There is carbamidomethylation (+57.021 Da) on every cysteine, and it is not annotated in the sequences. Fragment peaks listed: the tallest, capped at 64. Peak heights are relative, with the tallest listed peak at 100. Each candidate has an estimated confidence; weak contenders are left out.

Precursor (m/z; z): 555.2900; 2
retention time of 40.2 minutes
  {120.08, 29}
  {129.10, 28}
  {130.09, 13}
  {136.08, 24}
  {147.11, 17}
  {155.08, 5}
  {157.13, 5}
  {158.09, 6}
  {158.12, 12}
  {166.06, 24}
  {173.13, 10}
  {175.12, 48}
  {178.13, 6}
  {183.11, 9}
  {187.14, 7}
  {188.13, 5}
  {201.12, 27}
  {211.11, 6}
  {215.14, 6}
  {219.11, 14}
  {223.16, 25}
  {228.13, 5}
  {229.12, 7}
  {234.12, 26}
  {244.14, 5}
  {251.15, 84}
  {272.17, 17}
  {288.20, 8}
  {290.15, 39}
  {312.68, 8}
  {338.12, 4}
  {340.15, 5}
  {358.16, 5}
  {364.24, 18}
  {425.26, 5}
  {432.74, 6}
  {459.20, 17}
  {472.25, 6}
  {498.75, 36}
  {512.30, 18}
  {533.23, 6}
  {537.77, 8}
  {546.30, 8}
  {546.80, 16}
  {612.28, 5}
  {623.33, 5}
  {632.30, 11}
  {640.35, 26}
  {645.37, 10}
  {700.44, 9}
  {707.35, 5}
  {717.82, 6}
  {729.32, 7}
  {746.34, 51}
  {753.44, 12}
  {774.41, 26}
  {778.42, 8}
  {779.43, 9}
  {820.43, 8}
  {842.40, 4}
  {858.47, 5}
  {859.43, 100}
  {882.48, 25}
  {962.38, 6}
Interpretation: LHLNVQDDR (almost certain, 99%)
Calculated monoisotopic mass: 1108.5625 Da
Mass error: +2.6 ppm
Cleavages seen: 7 of 8
Protein: Ubinuclein-2 (UBN2, Q6ZU65)
Position in protein: 527-535
Protein's organism: Homo sapiens
Measured neutral mass: 1108.565 Da
What each peak is:
175.12 → y1
290.15 → y2
533.23 → y4
632.30 → y5
746.34 → y6
859.43 → y7
498.75 → y8++
251.15 → b2
364.24 → b3
820.43 → b7
158.09 → y1-NH3
729.32 → y6-NH3
842.40 → y7-NH3
223.16 → a2
228.13 → internal LN

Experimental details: Taxonomy: Homo sapiens. Conditions of this sample: run type: fraction series; strain: HEK293; material: cells; dose: 250 µg peptide; fraction: 04. Proteins were proteolysed with trypsin. The fragmentation method was HCD.